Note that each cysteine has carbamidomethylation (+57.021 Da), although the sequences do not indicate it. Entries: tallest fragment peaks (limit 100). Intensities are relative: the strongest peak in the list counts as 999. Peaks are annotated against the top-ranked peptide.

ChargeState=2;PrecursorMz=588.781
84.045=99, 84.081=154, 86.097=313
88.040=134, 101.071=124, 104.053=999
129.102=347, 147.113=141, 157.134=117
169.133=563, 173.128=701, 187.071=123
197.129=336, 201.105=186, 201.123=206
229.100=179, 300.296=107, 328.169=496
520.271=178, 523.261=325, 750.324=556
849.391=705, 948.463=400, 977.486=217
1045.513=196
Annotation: 147.11 -> y1 | 520.27 -> y5 | 750.32 -> y7 | 849.39 -> y8 | 948.46 -> y9 | 1045.51 -> y10 | 523.26 -> y10 2+ | 229.10 -> b2 | 328.17 -> b3 | 129.10 -> y1-H2O | 201.11 -> a2 | 169.13 -> int PV-CO | 197.13 -> int PV | 84.05 -> immonium Q-NH3 | 84.08 -> immonium K-NH3 | 88.04 -> immonium D | 101.07 -> immonium Q | 104.05 -> immonium M
Interpretation: MPVVDDGTSQK (prob. 0.99)
Calculated mass: 1175.5492 Da | Bond coverage: 6 of 10 | Protein match: ATP-dependent Clp protease proteolytic subunit (THAPSDRAFT_866, B8CGM1) | Location: 1-11 | Neutral mass: 1175.547 Da

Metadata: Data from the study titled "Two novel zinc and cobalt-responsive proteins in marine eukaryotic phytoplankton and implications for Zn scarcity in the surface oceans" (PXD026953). Sample details: organism: Thalassiosira pseudonana; strain: CCMP1335; material: whole cells; treatment: zinc added (no cobalt); time: log phase; medium: EDTA-buffered trace metal seawater medium. Proteolysis was carried out with trypsin. MS instrument: Q Exactive.